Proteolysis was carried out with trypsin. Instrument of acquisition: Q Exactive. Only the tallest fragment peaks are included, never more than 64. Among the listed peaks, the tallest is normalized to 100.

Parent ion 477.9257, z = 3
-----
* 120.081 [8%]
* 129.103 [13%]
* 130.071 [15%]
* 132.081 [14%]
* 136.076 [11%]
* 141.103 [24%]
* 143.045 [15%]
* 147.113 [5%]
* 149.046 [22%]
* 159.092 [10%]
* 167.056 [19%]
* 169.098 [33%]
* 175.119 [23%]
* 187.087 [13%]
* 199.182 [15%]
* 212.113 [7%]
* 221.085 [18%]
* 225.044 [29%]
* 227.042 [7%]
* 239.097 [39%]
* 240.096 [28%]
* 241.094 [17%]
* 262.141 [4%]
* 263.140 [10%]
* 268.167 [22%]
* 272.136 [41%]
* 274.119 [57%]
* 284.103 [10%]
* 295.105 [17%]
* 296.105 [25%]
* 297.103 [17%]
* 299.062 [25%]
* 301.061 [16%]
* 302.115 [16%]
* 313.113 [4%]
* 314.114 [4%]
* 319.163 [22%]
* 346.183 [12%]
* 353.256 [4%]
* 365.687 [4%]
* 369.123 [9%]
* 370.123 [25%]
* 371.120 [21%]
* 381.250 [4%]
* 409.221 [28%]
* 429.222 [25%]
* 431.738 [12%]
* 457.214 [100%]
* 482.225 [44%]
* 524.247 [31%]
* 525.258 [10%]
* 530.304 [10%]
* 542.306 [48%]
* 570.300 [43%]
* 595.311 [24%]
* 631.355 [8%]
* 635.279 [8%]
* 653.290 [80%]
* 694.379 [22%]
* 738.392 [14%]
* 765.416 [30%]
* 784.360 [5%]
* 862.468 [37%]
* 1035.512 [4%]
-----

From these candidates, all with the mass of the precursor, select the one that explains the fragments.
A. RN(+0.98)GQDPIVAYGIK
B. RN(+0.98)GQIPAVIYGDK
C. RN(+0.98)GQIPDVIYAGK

B

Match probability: 99%
Assignments:
129.10  y1-H2O
136.08  imm(Y)
147.11  y1
262.14  y2
268.17  PAV internal
272.14  b2
319.16  y3
381.25  IPAV internal
429.22  a4
431.74  y8²⁺
457.21  b4
482.23  y4
542.31  a5
570.30  b5
595.31  y5
694.38  y6
738.39  b7
765.42  y7
862.47  y8